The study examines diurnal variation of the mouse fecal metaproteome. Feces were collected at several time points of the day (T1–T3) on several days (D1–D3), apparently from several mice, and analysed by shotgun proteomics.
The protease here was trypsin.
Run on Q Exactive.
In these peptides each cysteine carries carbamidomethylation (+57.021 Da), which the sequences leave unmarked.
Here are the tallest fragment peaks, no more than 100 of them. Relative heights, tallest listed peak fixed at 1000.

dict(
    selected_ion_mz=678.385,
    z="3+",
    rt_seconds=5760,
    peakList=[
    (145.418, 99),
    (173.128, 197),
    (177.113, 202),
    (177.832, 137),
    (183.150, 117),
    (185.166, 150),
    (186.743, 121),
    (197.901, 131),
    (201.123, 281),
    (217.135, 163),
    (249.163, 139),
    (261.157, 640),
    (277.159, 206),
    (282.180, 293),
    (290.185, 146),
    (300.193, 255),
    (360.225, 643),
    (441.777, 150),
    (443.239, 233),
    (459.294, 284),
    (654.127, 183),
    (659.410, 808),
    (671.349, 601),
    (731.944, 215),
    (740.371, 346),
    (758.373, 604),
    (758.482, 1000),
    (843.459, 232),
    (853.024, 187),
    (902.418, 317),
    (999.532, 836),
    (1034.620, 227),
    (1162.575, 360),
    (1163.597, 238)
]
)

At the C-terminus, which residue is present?
Lysine (K)

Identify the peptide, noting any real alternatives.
{"RGQTLDSLQYLVSLVVNK": "near certain, 99%"}

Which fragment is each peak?
internal-SL-28	173.128
internal-SL	201.123
y2	261.157
internal-LVS-18	282.180
internal-LVS	300.193
y3	360.225
b4	443.239
y4	459.294
y6	659.410
b6	671.349
b7-18	740.371
b7	758.373
y7	758.482
b9	999.532
y9	1034.620
b10	1162.575

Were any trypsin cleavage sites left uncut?
The missed-cleavage count is 1, with no cut after R1.